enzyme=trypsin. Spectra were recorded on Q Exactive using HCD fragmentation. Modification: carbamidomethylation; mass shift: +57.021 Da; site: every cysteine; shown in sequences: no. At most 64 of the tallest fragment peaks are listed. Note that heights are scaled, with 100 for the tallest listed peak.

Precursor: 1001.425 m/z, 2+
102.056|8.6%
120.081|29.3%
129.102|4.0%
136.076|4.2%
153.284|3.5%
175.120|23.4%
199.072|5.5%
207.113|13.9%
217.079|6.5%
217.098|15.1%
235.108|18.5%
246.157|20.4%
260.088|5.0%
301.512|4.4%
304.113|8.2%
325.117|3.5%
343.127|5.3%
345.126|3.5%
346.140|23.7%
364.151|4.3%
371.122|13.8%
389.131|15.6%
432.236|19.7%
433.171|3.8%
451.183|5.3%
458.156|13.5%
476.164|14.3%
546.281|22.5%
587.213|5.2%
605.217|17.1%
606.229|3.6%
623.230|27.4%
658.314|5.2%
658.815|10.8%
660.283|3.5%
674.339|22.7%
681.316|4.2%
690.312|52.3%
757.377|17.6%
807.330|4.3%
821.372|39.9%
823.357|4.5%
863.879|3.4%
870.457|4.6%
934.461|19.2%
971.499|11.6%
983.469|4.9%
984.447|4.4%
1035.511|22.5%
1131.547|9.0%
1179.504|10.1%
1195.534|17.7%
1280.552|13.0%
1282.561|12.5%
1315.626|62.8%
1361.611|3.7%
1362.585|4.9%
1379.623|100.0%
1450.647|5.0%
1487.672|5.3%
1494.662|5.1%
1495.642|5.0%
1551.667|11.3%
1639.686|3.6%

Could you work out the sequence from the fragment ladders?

The neutral mass is 2000.835 Da for the 2+ precursor at m/z 1001.425.

y ladder, read from the C-terminal end, beginning with water plus a proton (19.018):
y1 175.120: +156.102 = R
y2 246.157: +71.037 = A
y3 432.236: +186.079 = W
y4 546.281: +114.045 = N
y5 674.339: +128.058 = Q
y6 821.372: +147.033 = M(+15.99)
y7 934.461: +113.089 = L/I
y8 1035.511: +101.050 = T
y9 1195.534: +160.023 = C(+57.02)
y10 1282.561: +87.027 = S
y11 1379.623: +97.062 = P
y12 1494.662: +115.039 = D
y13 1551.667: +57.005 = G
Spacing between the final y ion and MH+: 450.18 = a gap, left open

Beginning at a proton (1.007), read the b ions from the N-terminus:
b2 235.108: +234.101 = tentatively A + Y, or F + S, or H + P, order unknown
b3 364.151: +129.043 = E
b4 451.183: +87.032 = S
b6 623.230: +172.047 = tentatively D + G, order unknown
b8 807.330: +184.100 = tentatively P + S, order unknown

Combined: <234.101>ESGDPSCTLM(+15.99)QNWAR. These steps give only the mass of each gap. Each L may be isoleucine.

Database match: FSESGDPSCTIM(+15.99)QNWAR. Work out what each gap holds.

234.101 Da is FS, whose residues add up to 234.100.
The peptide's calculated mass is 2000.836 Da.

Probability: 99%
What each peak is: 175.120 y1, 246.157 y2, 432.236 y3, 546.281 y4, 674.339 y5, 821.372 y6, 934.461 y7, 1035.511 y8, 1195.534 y9, 1282.561 y10, 1379.623 y11, 690.312 y11++, 1494.662 y12, 1551.667 y13, 235.108 b2, 364.151 b3, 451.183 b4, 623.230 b6, 807.330 b8, 757.377 y6-CH4SO, 870.457 y7-CH4SO, 1315.626 y11-CH4SO, 1361.611 y11-H2O, 1362.585 y11-NH3, 658.314 y11-CH4SO++, 681.316 y11-H2O++, 1487.672 y13-CH4SO, 217.098 b2-H2O, 346.140 b3-H2O, 433.171 b4-H2O, 605.217 b6-H2O, 207.113 a2, 260.088 SGD internal, 304.113 SES internal, 345.126 PSC internal, 389.131 ESGD internal, 102.056 immonium E, 120.081 immonium F